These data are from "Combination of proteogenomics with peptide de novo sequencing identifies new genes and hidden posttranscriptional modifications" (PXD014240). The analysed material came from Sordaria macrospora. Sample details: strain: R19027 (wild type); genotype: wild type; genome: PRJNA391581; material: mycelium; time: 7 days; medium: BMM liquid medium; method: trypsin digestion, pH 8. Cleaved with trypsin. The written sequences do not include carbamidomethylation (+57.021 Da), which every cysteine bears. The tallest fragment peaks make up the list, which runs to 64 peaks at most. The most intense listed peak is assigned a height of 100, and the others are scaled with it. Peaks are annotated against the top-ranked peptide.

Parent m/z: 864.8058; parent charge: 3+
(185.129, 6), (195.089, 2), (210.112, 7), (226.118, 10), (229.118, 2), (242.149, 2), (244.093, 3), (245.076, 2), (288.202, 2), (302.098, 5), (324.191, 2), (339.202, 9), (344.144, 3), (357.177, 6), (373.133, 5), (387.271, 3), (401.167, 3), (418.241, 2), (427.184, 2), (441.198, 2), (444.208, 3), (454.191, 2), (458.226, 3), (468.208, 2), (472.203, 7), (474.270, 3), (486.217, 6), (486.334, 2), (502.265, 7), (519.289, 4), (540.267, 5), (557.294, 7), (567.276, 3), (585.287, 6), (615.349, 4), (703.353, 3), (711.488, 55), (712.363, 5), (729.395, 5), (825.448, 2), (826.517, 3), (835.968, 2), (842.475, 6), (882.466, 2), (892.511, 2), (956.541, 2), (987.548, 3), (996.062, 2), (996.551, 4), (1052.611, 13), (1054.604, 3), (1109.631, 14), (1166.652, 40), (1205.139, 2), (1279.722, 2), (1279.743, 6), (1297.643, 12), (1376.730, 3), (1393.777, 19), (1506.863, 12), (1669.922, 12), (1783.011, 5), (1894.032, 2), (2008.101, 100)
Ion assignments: y2 at 288.20, y3 at 387.27, y4 at 486.33, y6 at 711.49, y7 at 826.52, y9 at 1052.61, y10 at 1109.63, y11 at 1166.65, y12 at 1279.74, y13 at 1393.78, y14 at 1506.86, y15 at 1669.92, y16 at 1783.01, b2 at 185.13, b3 at 242.15, b4 at 357.18, b5 at 486.22, b6 at 585.29, y17-NH3 at 1894.03, y18-NH3++ at 996.06, b5-H2O at 468.21, b6-H2O at 567.28, a5 at 458.23, a6 at 557.29, internal PQ at 226.12, internal EV at 229.12, internal AGD at 244.09, internal DE at 245.08, internal GDE at 302.10, internal PQL at 339.20, internal DEV at 344.14, internal AGDE at 373.13, internal GDEV at 401.17, internal DEVP at 441.20, internal PQLY at 502.27, internal PQLYL at 615.35, internal PQLYLN at 729.40
Sequences that fit:
- LAGDEVPQLYLNLGGPEDPKVVLR (0.99)
Mods: none
Monoisotopic mass: 2591.3959 Da
Matched intensity: 60%
Cleavages seen: 18 of 23
Protein match: Beta-glucosidase cel3A (SMACR_04515, A0A8S8ZR20)
Protein positions: 793-816
Precursor neutral mass: 2591.396 Da